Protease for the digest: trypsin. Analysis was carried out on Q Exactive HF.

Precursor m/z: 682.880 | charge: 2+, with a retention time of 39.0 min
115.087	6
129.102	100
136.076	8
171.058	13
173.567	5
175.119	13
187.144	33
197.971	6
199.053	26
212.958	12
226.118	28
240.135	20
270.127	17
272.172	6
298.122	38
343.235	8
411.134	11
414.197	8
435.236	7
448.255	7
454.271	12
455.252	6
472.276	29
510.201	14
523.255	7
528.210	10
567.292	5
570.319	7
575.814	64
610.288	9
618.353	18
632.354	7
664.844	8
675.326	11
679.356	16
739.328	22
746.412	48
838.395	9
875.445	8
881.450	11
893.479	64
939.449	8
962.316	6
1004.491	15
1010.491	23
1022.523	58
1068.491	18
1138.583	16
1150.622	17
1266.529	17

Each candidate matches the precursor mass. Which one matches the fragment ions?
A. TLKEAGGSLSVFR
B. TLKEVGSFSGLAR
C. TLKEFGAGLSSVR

TLKEFGAGLSSVR, choice C. b and y ion matches: 8 for A, 8 for B and 11 for C.

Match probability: 99%
Peak annotations: 175.119 [y1], 448.255 [y4], 618.353 [y6], 746.412 [y8], 893.479 [y9], 1022.523 [y10], 1150.622 [y11], 575.814 [y11++], 632.354 [y12++], 343.235 [b3], 472.276 [b4], 567.292 [y11-NH3++], 454.271 [b4-H2O], 455.252 [b4-NH3], 187.144 [a2]